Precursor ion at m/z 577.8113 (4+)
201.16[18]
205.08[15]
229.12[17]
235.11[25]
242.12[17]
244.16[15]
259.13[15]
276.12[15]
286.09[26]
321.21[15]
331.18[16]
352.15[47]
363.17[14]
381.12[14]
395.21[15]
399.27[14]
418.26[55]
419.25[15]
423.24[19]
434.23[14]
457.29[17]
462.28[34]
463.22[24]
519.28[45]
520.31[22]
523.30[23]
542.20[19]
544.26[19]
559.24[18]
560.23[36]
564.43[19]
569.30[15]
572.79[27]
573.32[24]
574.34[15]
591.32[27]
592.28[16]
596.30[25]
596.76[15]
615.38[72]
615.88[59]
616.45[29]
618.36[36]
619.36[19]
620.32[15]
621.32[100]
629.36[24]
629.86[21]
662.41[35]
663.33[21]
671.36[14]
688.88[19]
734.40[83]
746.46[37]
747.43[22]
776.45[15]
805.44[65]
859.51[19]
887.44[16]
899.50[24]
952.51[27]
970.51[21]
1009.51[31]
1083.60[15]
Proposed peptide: KAYVEANQM[+15.9949]LGDLIKVTPSSK (prob. 99%)
Calculated mass: 2307.2144 Da | Precursor error: +0.7 ppm | Backbone bonds with an ion: 13 of 20 | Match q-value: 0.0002 | Protein: Pyruvate carboxylase, mitochondrial (PC, P11498) | Organism: Homo sapiens
Fragment annotation:
y3	321.21
b3	363.17
y4	418.26
y4 isotope	419.25
b4	462.28
y5	519.28
y11^2+	572.79
b5	591.32
y6	618.36
y6 isotope	619.36
y12^2+	629.36
b6	662.41
y7	746.46
y7 isotope	747.43
b7	776.45
y8	859.51
b8-NH3	887.44

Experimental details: The sample material stems from Homo sapiens. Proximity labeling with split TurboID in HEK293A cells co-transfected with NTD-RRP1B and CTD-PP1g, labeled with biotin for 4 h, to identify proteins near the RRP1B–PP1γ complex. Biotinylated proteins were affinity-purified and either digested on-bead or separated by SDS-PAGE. Sample conditions: strain: HEK293A; material: cells; genotype: co-transfected NTD-RRP1B and CTD-PP1g split TurboID; treatment: biotin labeling; time: 4 h biotin labeling; extract: streptavidin affinity purification, on-bead digestion. Proteolytic enzyme: trypsin. Fragmentation by HCD; spectra measured on LTQ Orbitrap. Low-resolution MS/MS; allow 0.5 m/z on fragment masses.